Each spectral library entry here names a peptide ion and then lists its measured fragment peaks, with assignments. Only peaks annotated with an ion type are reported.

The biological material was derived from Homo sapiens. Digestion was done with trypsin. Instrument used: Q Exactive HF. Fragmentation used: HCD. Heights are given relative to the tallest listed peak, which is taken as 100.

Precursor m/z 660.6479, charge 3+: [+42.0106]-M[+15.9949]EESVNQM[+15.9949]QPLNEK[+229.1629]
162.058/11% = a1
190.053/100% = b1
230.170/77% = tag ion
255.097/14% = b2-CH4SO
319.096/11% = b2
376.275/65% = y1
390.144/9% = int. NQM[+15.9949]
487.308/11% = y2-H2O
505.318/42% = y2
602.335/9% = y3-NH3
619.361/54% = y3
732.445/15% = y4
829.498/70% = y5
887.431/15% = y13-NH3++
940.530/12% = y6-NH3
Match confidence: 99%

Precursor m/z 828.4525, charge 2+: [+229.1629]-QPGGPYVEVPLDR
112.087/4% = immonium R-NH3
136.076/13% = immonium Y
155.082/8% = int. PG
158.092/9% = y1-NH3
175.119/57% = y1
183.149/12% = int. PL-CO
211.144/5% = int. PL
212.103/8% = int. PGG
229.118/4% = int. VE
230.170/100% = tag ion
233.128/9% = int. PY-CO
261.123/7% = int. PY
273.119/5% = y2-NH3
318.145/6% = int. GPY
326.171/7% = int. EVP
330.234/65% = a1
358.229/69% = b1
472.219/14% = int. PGGPY
483.256/13% = y4-NH3
489.232/4% = int. PYVE
500.283/26% = y4
512.303/5% = b3
569.325/15% = b4
571.287/13% = int. PGGPYV
599.351/26% = y5
728.392/7% = y6
928.509/6% = b7
1057.552/13% = b8
1087.579/6% = y9
1144.599/6% = y10
1201.621/11% = y11
1298.673/52% = y12
Match confidence: 99%

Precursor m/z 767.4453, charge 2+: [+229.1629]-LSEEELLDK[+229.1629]
217.082/3% = int. SE
230.170/100% = tag ion
259.093/3% = int. EE
315.259/19% = a1
343.254/21% = b1
346.124/2% = int. SEE
376.276/58% = y1
402.291/3% = a2
430.286/11% = b2
475.167/3% = int. SEEE
491.303/14% = y2
531.334/8% = a3
559.329/14% = b3
604.387/11% = y3
660.377/7% = a4
688.372/18% = b4
717.471/9% = y4
758.435/2% = parent-H2O++
789.419/11% = a5
817.414/35% = b5
828.502/2% = y5-H2O
846.514/6% = y5
902.503/6% = a6
930.498/19% = b6
975.558/5% = y6
1015.588/2% = a7
1043.582/7% = b7
1104.599/2% = y7
1140.598/2% = b8-H2O
1158.609/17% = b8
1191.630/9% = y8
Match confidence: 99%

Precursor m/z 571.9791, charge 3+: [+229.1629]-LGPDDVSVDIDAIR
112.087/4% = immonium R-NH3
157.134/6% = int. AI-CO
158.092/10% = y1-NH3
159.113/21% = int. VS-CO
169.097/4% = int. VS-H2O
175.119/36% = y1
185.128/5% = int. AI
187.108/10% = int. VS
201.123/10% = int. DI-CO
213.087/4% = int. PD
229.118/7% = int. DI
230.170/33% = tag ion
271.176/6% = y2-NH3
288.203/3% = y2
300.155/4% = int. IDA
302.134/7% = int. DVS
315.259/7% = a1
328.114/3% = int. PDD
342.213/3% = y3-NH3
343.254/17% = b1
344.145/7% = int. DID
359.240/34% = y3
400.276/27% = b2
415.182/6% = int. DIDA
457.240/4% = y4-NH3
474.267/14% = y4
587.351/24% = y5
612.355/29% = b4
702.378/36% = y6
727.382/100% = b5
801.446/9% = y7
826.451/5% = b6
888.478/17% = y8
895.472/13% = b7-H2O
913.482/5% = b7
Match confidence: 99%